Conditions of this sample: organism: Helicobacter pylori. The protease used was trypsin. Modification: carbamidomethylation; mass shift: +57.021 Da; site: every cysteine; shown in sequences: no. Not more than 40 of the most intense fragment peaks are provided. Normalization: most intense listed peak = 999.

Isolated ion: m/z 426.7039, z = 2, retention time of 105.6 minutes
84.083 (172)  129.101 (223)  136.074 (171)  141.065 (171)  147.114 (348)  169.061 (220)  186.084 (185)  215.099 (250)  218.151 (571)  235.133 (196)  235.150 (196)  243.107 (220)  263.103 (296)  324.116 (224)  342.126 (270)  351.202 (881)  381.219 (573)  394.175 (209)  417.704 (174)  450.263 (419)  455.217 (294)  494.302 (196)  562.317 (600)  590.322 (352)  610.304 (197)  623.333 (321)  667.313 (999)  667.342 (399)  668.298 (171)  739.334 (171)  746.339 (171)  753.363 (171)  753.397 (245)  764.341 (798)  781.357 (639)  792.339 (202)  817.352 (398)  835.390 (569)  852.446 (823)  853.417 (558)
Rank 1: ANGCVGFK
Posterior probability: 99%
Calculated mass: 851.3960 Da; Share of listed intensity explained: 37%; Bond coverage: 6 of 7; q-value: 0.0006; Precursor neutral mass: 851.393 Da
Explained peaks:
129.101 → y1-H2O
147.114 → y1
169.061 → b2-NH3
186.084 → b2
243.107 → b3
351.202 → y3
417.704 → precursor-H2O++
450.263 → y4
610.304 → y5
667.313 → y6
764.341 → y7-NH3
781.357 → y7